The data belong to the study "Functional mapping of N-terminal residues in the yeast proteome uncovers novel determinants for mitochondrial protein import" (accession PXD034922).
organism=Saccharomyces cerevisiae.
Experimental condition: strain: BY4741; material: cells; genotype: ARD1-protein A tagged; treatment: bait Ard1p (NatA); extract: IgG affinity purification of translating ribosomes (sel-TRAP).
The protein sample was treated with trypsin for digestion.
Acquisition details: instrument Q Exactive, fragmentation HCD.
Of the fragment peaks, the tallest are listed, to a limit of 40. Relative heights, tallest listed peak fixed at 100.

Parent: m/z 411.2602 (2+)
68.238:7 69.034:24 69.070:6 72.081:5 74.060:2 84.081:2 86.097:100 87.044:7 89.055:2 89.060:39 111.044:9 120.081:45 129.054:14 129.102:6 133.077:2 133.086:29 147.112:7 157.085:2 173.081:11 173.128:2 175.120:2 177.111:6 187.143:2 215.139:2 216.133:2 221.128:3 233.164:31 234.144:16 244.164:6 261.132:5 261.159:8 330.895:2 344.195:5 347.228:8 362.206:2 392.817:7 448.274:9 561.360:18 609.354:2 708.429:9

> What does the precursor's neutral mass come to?
Applying (m/z − 1.00728) × 2 yields 820.506 Da.

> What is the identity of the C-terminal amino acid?
K, that is, lysine.

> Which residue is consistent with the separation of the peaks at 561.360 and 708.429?
The interval measures 147.069 and matches phenylalanine (F), residue mass 147.068.

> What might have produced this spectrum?
IFLTISK, 99%

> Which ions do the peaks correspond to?
86.097 [immonium L/I], 120.081 [immonium F], 233.164 [a2], 561.360 [y5], 234.144 [y2], 448.274 [y4], 708.429 [y6], 261.159 [b2], 347.228 [y3], 147.112 [y1], 129.102 [y1-18], 344.195 [internal FLT-18], 216.133 [y2-18], 84.081 [immonium K-17], 362.206 [internal FLT], 187.143 [internal LT-28], 74.060 [immonium T], 215.139 [internal LT]